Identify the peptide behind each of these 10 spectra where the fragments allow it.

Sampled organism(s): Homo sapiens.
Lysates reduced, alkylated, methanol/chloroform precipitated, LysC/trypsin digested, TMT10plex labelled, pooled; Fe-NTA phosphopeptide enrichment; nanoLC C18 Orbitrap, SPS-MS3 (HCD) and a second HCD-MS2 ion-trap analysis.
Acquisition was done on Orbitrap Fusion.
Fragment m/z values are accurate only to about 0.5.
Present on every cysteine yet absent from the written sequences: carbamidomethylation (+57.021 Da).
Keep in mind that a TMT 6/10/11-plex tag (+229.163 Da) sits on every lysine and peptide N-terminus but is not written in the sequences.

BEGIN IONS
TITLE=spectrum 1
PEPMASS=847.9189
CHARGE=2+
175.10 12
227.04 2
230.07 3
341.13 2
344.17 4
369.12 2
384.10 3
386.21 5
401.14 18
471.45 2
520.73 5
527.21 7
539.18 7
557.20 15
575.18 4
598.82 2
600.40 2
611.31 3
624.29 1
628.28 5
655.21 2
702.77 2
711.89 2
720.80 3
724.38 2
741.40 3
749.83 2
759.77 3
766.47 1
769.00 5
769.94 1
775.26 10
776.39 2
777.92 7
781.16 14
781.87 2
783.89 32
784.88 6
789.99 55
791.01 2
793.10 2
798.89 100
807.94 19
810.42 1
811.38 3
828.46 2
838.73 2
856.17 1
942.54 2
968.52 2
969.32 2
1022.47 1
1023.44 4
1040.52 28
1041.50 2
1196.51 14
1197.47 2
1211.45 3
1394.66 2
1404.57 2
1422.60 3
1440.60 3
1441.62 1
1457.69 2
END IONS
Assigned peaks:
y1: 175.10
y3-NH3: 384.10
b1: 386.21
y3: 401.14
b7 2+: 520.73
y5-H3PO4: 557.20
b3-NH3: 611.31
b3: 628.28
y5: 655.21
b11-H3PO4 2+: 711.89
b4-NH3: 724.38
b4: 741.40
precursor-H3PO4 2+: 798.89
b5-H2O: 810.42
b5-NH3: 811.38
b5: 828.46
y9-H3PO4: 969.32
b7-NH3: 1023.44
b7: 1040.52
b7 iso1: 1041.50
y10 or b9-H3PO4: 1196.51
y11-H3PO4: 1211.45
b11-H3PO4: 1422.60
Assignment: RLEISPDSS(+79.97)PER (prob. 85%); or RLEISPDS(+79.97)SPER (prob. 15%)
Mass error: -0.4 ppm
Cleavages seen: 7 of 11
Observed mass: 1693.823 Da

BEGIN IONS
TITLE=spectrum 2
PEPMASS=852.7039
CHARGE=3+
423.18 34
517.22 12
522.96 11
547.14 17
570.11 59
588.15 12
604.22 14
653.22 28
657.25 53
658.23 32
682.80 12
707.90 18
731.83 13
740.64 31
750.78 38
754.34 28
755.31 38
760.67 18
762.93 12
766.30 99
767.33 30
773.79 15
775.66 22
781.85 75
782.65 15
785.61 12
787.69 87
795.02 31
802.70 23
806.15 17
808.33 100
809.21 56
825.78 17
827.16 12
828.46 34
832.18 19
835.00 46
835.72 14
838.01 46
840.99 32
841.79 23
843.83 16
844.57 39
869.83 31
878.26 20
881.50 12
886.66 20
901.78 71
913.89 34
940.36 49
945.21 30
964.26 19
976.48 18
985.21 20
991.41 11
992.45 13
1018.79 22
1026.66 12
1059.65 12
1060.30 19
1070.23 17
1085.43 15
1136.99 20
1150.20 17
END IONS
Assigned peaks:
y3: 423.18
b3: 517.22
y4: 570.11
b4: 588.15
b10-H3PO4 2+: 604.22
b10 2+: 653.22
b5-H3PO4: 657.25
y13 2+: 740.64
b6-H3PO4: 754.34
b5 or y14-H3PO4 2+: 755.31
y6: 766.30
y6 iso1: 767.33
y16 2+: 901.78
y8: 940.36
b8-NH3: 1060.30
Assignment: GTEAS(+79.97)PPQNNS(+79.97)GSSSPVFTFR (prob. 35%); or GTEAS(+79.97)PPQNNSGS(+79.97)SSPVFTFR (prob. 30%); or GTEAS(+79.97)PPQNNSGSSS(+79.97)PVFTFR (prob. 25%); or GTEAS(+79.97)PPQNNSGSS(+79.97)SPVFTFR (prob. 5%)
Observed mass: 2555.090 Da

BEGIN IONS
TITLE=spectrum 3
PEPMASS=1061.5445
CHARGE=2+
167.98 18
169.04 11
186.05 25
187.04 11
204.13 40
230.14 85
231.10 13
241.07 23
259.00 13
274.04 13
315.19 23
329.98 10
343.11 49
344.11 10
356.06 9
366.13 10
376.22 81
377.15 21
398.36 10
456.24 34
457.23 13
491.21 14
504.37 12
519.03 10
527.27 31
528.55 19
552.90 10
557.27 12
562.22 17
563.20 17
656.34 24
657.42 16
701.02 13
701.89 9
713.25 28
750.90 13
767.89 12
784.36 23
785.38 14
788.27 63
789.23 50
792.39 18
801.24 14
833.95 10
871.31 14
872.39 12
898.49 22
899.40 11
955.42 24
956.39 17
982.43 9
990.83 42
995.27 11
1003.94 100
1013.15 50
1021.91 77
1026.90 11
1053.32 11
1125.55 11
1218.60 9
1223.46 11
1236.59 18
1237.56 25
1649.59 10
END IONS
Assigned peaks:
a1: 315.19
b1: 343.11
y1: 376.22
y1 iso1: 377.15
b2: 456.24
b2 iso1: 457.23
y2: 491.21
b3: 527.27
y3: 562.22
b4: 656.34
b5: 713.25
b6: 784.36
b6 iso1: 785.38
y5: 788.27
y14 2+: 833.95
y6-H3PO4: 871.31
b7: 898.49
b7 iso1: 899.40
b8: 955.42
b8 iso1: 956.39
a10: 1125.55
b11-H3PO4: 1236.59
y14-NH3: 1649.59
Assignment: IIAEGANGPTT(+79.97)PEADK (prob. 90%); or IIAEGANGPT(+79.97)TPEADK (prob. 10%)
Mass error: -0.8 ppm
Cleavages seen: 12 of 15
Observed mass: 2121.074 Da

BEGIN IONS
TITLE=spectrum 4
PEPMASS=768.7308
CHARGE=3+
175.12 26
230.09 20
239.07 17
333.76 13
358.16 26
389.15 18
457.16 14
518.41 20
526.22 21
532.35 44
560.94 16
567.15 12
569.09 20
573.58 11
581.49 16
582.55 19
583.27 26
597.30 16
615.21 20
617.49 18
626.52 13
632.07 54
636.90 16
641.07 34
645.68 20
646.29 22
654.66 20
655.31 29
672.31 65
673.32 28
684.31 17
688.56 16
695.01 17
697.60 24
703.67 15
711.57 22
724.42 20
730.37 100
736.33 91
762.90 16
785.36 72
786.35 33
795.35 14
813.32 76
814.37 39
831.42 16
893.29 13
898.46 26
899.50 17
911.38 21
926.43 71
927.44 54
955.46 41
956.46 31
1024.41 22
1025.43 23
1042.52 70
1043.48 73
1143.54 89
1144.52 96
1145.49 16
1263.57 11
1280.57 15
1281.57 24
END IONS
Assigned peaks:
y1: 175.12
b1: 358.16
y3: 389.15
b2: 457.16
b3-H3PO4: 526.22
b8-H3PO4 2+: 532.35
y16 3+: 560.94
b8 2+: 581.49
b9-H3PO4 2+: 583.27
b4-H3PO4 or y5-H2O: 597.30
y5: 615.21
b10-H3PO4 2+: 626.52
b9 2+: 632.07
y12 2+: 641.07
y6-NH3 or b11-H3PO4 2+: 655.31
y6: 672.31
y6 iso1: 673.32
b5-H3PO4: 684.31
b11-H2O 2+: 695.01
y13 2+: 697.60
b11 2+: 703.67
b12-H3PO4 2+: 711.57
precursor-H3PO4 3+: 736.33
precursor-H2O 3+: 762.90
y7: 785.36
y7 iso1: 786.35
b6-H3PO4: 813.32
b6-H3PO4 iso1: 814.37
b6-H2O: 893.29
y8: 898.46
y8 iso1: 899.50
b6: 911.38
b7-H3PO4: 926.43
y9: 955.46
y9 iso1: 956.46
b7: 1024.41
y10: 1042.52
y11: 1143.54
y12-NH3: 1263.57
y12: 1280.57
Assignment: QVS(+79.97)ASELHTSGILGPETLR (prob. 98%)
Mass error: -0.9 ppm
Cleavages seen: 14 of 18
Observed mass: 2303.171 Da

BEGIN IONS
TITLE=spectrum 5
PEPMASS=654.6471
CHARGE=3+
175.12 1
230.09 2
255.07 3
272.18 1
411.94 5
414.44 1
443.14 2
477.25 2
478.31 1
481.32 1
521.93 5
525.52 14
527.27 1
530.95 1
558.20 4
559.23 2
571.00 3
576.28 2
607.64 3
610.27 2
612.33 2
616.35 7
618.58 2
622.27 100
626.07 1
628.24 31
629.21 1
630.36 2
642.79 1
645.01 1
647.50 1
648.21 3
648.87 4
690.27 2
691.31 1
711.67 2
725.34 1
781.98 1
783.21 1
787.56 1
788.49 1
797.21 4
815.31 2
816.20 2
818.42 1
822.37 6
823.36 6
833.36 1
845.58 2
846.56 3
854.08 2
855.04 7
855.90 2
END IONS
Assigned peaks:
y8 2+: 411.94
b9-H3PO4 2+: 521.93
y10 2+: 525.52
b4-H3PO4: 558.20
b4-H3PO4 iso1: 559.23
precursor-H3PO4 3+: 622.27
y6: 628.24
precursor-H2O 3+: 648.87
y14 2+: 711.67
b15-H3PO4 2+: 797.21
b7-H3PO4: 815.31
y8: 822.37
y16 2+: 823.36
Assignment: SGS(+79.97)DAGEARPPTPASPR (prob. 55%); or S(+79.97)GSDAGEARPPTPASPR (prob. 30%); or SGSDAGEARPPT(+79.97)PASPR (prob. 10%)
Observed mass: 1960.919 Da

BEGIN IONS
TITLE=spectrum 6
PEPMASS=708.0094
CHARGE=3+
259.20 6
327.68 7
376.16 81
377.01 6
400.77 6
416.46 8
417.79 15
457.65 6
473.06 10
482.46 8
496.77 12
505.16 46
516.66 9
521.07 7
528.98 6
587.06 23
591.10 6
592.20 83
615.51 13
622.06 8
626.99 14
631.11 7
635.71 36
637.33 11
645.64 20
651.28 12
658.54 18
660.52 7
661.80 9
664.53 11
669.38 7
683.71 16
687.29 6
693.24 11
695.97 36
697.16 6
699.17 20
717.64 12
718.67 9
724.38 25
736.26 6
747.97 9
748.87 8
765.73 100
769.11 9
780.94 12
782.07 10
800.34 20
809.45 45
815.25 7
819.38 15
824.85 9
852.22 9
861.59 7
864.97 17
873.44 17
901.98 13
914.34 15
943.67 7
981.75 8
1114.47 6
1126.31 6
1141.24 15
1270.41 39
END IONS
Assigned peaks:
y1: 376.16
y1 iso1: 377.01
b6-H3PO4 2+: 457.65
y2: 505.16
y3: 592.20
b3: 631.11
b8 2+: 635.71
y4-H2O: 687.29
y11-H3PO4 2+: 747.97
b10 2+: 765.73
b11-H2O 2+: 800.34
b11 2+: 809.45
b5-H3PO4: 815.25
b12-H3PO4 2+: 824.85
b12-H2O 2+: 864.97
b6-H3PO4: 914.34
b7: 1141.24
b8: 1270.41
Assignment: WNTDS(+79.97)VEEFLSEK (prob. 85%); or WNT(+79.97)DSVEEFLSEK (prob. 15%)
Mass error: -0.4 ppm
Cleavages seen: 6 of 12
Observed mass: 2121.006 Da

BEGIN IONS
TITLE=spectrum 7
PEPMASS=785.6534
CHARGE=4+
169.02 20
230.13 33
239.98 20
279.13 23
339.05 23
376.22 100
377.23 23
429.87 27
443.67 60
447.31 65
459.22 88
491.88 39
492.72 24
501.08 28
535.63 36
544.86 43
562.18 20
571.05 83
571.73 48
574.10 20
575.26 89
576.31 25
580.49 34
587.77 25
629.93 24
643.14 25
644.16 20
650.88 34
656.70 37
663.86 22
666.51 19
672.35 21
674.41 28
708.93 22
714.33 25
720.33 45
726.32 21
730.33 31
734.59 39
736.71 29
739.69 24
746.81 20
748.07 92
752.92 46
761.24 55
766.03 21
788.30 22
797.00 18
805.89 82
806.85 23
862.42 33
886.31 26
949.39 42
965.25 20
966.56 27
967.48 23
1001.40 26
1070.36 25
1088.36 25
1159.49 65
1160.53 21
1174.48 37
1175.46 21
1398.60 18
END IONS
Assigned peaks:
y1: 376.22
y1 iso1: 377.23
y2: 447.31
b2: 459.22
y3: 575.26
y3 iso1: 576.31
y9 2+: 587.77
b11 2+: 629.93
b4: 643.14
y4: 674.41
b13 2+: 708.93
b5: 730.33
precursor-H3PO4 4+: 761.24
y13-H2O 2+: 797.00
y13 2+: 805.89
y6: 862.42
b7: 886.31
y7: 949.39
b8: 1001.40
b9-H2O or y19 2+: 1070.36
b9: 1088.36
b10: 1159.49
b10 iso1: 1160.53
y9: 1174.48
y9 iso1: 1175.46
b13-H2O: 1398.60
Assignment: TQPSSGVDSAVGTLPATS(+79.97)PQSTSVQAK (prob. 85%); or TQPSSGVDSAVGTLPAT(+79.97)SPQSTSVQAK (prob. 10%)
Mass error: -0.2 ppm
Cleavages seen: 17 of 26
Observed mass: 3138.584 Da

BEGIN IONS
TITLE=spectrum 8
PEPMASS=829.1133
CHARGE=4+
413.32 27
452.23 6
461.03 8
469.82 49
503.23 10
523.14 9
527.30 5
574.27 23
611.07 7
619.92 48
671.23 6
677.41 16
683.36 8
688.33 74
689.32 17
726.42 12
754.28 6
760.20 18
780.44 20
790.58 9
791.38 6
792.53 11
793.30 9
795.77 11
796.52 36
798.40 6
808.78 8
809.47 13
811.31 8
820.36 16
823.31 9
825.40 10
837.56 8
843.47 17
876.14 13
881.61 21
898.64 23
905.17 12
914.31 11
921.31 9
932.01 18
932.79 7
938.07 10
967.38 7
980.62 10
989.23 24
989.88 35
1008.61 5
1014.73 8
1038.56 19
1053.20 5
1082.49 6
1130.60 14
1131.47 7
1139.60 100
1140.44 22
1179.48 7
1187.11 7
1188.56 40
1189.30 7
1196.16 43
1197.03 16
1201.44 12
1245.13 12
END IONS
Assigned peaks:
y7 2+: 413.32
y8 2+: 469.82
y4: 503.23
b3-H3PO4: 523.14
y5: 574.27
y12 2+: 619.92
y13 2+: 677.41
y6: 688.33
y6 iso1: 689.32
b6-H3PO4: 823.31
y7: 825.40
b21 3+: 876.14
y24 3+: 898.64
b22 3+ or b13-H2O 2+: 914.31
b6: 921.31
b15-H3PO4 2+: 989.88
b7: 1008.61
b26-H3PO4 3+: 1014.73
b15 2+: 1038.56
b19-H3PO4 2+: 1139.60
b19-H2O 2+: 1179.48
b19 2+: 1188.56
b20-H3PO4 2+: 1196.16
b20 2+: 1245.13
Assignment: SHS(+79.97)ANDSEEFFREDDGGADLHNATNLR (prob. 60%); or S(+79.97)HSANDSEEFFREDDGGADLHNATNLR (prob. 25%); or SHSANDS(+79.97)EEFFREDDGGADLHNATNLR (prob. 10%)
Observed mass: 3312.424 Da

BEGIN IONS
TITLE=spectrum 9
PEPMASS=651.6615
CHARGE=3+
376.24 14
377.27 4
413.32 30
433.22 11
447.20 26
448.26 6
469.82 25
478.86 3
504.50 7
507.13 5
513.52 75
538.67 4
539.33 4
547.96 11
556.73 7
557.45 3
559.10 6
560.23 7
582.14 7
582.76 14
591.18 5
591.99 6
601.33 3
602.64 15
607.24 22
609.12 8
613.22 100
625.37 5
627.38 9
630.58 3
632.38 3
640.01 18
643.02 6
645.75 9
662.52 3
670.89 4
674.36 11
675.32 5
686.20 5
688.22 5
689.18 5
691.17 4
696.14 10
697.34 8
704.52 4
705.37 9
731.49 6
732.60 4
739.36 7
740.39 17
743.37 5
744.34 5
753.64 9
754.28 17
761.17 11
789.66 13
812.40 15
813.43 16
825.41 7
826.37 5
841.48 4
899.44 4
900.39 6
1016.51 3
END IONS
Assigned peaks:
y1: 376.24
y1 iso1: 377.27
b5 2+: 413.32
y2: 447.20
y2 iso1: 448.26
b6 2+: 469.82
b7 2+: 513.52
b8-H2O 2+: 547.96
b3: 559.10
y3: 560.23
b9-H3PO4 2+: 591.18
precursor-H2O 3+: 645.75
y5: 674.36
y5 iso1: 675.32
b4: 688.22
b13-H3PO4 2+: 740.39
y6-H3PO4: 743.37
b12 2+ or y12-H2O 2+: 753.64
b13 2+: 789.66
b5: 825.41
y6: 841.48
Assignment: AEEEHLSSS(+79.97)GGLAK (prob. 55%); or AEEEHLS(+79.97)SSGGLAK (prob. 25%); or AEEEHLSS(+79.97)SGGLAK (prob. 15%)
Observed mass: 1951.963 Da

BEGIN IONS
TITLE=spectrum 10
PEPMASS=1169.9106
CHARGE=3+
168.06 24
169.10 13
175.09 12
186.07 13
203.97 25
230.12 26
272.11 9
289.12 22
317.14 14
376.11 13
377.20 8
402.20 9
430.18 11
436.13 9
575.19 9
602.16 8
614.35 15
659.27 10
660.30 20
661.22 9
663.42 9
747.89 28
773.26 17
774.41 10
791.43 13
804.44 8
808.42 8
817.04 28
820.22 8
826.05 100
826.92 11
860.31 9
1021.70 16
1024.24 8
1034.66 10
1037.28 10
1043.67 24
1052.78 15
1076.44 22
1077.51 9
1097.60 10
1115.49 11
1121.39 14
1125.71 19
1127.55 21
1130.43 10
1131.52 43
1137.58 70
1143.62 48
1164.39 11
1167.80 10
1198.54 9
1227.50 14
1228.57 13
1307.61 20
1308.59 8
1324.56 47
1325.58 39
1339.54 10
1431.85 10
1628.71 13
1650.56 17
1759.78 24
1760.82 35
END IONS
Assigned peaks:
y1: 175.09
y2-NH3: 272.11
y2 or a1: 289.12
b1: 317.14
a2: 402.20
b2: 430.18
y5-H2O: 602.16
y11 2+: 614.35
b4: 660.30
b4 iso1: 661.22
b11 2+: 747.89
b5: 773.26
b5 iso1: 774.41
b12 2+: 791.43
y7: 820.22
b13-H3PO4 2+: 826.05
b6: 860.31
b17-H3PO4 2+: 1043.67
b8: 1076.44
b8 iso1: 1077.51
y10: 1130.43
precursor-H3PO4 3+: 1137.58
y11: 1227.50
y11 iso1: 1228.57
y12-NH3: 1307.61
y12-NH3 iso1: 1308.59
y12: 1324.56
y12 iso1: 1325.58
b23-H3PO4 2+: 1339.54
y16: 1759.78
Assignment: SLTEISTDFDRSS(+79.97)PPLQPPPVNSLTTENR (prob. 95%)
Mass error: -1.0 ppm
Cleavages seen: 14 of 28
Observed mass: 3506.710 Da